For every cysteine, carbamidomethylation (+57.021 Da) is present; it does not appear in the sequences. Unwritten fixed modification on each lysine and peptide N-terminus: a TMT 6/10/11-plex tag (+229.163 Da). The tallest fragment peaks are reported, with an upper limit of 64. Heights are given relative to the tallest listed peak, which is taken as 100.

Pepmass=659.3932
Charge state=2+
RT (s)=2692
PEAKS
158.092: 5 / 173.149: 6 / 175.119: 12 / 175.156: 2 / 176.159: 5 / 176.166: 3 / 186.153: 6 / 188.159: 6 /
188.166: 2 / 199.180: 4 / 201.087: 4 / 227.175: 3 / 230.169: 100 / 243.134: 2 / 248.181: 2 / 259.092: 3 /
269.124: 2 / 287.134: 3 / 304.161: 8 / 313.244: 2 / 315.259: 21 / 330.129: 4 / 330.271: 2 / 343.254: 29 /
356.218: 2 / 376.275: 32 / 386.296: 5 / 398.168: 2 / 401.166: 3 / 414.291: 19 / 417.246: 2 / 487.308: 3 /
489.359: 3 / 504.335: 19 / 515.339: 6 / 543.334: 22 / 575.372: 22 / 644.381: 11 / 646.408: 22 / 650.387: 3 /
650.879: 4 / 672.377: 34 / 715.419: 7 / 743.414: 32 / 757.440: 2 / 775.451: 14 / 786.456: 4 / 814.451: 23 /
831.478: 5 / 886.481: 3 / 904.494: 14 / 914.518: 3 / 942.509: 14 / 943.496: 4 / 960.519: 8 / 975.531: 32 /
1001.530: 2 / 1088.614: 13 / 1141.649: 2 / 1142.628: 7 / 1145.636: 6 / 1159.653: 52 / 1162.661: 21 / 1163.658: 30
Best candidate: LAEEAAQK (high)
Modified residues: only the fixed ones
Elemental formula: C52[13C]8H102N12[15N]2O18
Calculated monoisotopic mass: 1316.7706 Da
Precursor mass error: +1.0 ppm
Backbone bonds with an ion: 7 of 7
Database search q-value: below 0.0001
Ions assigned:
- 230.169: whole tag
- 672.377: b4
- 975.531: y7
- 376.275: y1
- 743.414: b5
- 343.254: b1
- 814.451: b6
- 543.334: b3
- 575.372: y3
- 646.408: y4
- 315.259: a1
- 504.335: y2
- 414.291: b2
- 942.509: b7
- 775.451: y5
- 904.494: y6
- 644.381: a4
- 715.419: a5
- 515.339: a3
- 386.296: a2
- 201.087: int AE
- 330.129: int AEE
- 786.456: a6
- 650.879: precursor-NH3 2+
- 914.518: a7
- 487.308: y2-NH3
- 886.481: y6-H2O
- 650.387: precursor-H2O 2+
- 401.166: int AEEA
- 259.092: int EE
- 757.440: y5-H2O

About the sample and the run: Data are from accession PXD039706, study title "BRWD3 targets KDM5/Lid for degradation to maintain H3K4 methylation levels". The sample was taken from Drosophila melanogaster. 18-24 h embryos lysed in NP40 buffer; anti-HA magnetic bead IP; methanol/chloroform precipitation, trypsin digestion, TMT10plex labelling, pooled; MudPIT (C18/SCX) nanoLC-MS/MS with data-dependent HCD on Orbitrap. Conditions of this sample: material: embryos; time: 18-24 h after egg laying; extract: anti-HA immunoprecipitation; mixed conditions: BRWD3-HA IP and Oregon-R control IP, 3 replicates each. The protein sample was treated with trypsin for digestion. Setup: Orbitrap Fusion, HCD.